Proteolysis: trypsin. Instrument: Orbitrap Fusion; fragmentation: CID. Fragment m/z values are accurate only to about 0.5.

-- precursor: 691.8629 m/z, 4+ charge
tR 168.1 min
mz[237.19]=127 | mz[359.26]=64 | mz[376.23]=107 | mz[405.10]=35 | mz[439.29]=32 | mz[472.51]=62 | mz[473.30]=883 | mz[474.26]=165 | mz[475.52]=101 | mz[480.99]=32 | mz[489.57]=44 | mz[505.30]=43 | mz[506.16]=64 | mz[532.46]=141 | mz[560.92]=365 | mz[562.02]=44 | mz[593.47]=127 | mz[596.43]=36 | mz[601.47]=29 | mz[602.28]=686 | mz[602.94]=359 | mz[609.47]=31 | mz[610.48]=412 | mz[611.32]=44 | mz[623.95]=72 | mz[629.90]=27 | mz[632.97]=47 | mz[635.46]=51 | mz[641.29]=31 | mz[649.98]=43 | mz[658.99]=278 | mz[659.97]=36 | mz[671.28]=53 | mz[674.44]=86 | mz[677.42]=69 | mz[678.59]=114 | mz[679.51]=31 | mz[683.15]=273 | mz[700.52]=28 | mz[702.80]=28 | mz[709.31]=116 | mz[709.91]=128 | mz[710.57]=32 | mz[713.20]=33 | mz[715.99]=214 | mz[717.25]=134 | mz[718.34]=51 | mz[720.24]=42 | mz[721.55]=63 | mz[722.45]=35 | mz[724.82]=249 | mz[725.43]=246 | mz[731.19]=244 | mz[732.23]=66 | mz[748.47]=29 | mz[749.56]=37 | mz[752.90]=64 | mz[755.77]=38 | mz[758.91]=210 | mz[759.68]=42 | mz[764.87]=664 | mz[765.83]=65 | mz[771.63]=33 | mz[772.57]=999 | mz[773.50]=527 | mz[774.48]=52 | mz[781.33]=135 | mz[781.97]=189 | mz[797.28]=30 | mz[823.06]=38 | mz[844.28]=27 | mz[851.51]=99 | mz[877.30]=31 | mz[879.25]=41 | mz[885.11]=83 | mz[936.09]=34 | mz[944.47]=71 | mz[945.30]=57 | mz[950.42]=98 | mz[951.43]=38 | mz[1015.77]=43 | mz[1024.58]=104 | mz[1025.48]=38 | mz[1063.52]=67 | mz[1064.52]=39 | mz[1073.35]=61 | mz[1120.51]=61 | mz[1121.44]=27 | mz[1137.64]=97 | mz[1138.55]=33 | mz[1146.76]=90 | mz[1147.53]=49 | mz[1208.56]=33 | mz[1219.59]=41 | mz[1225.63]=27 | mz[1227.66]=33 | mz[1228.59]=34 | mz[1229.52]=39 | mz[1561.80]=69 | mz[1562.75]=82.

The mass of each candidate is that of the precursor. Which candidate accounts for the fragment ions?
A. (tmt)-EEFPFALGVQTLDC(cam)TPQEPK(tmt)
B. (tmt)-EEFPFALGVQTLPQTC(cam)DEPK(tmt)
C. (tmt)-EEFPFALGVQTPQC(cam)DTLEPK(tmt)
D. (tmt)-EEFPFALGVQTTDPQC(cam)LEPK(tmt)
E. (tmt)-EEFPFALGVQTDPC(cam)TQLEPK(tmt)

B, sequence (tmt)-EEFPFALGVQTLPQTC(cam)DEPK(tmt).

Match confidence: 0.99
Assigned peaks: 237.19: y2++; 376.23: y1+; 473.30: y2+; 474.26: y2+ M+1; 532.46: b7++; 560.92: b8++; 602.28: y3+; 610.48: b9++; 658.99: y9++; 674.44: b10++; 709.31: y10++; 715.99: b11-H2O++; 717.25: y4+; 718.34: y4+ M+1; 724.82: b11++; 772.57: b12-H2O++; 781.33: b12++; 823.06: y12++; 851.51: y13++; 877.30: y5+; 879.25: b5+; 885.11: b14-H2O++; 944.47: b15++; 950.42: b6+; 951.43: b6+ M+1; 1024.58: b16++; 1063.52: b7+; 1064.52: b7+ M+1; 1120.51: b8+; 1121.44: b8+ M+1; 1137.64: b18-H2O++; 1146.76: b18++; 1219.59: b9+; 1561.80: b12+; 1562.75: b12+ M+1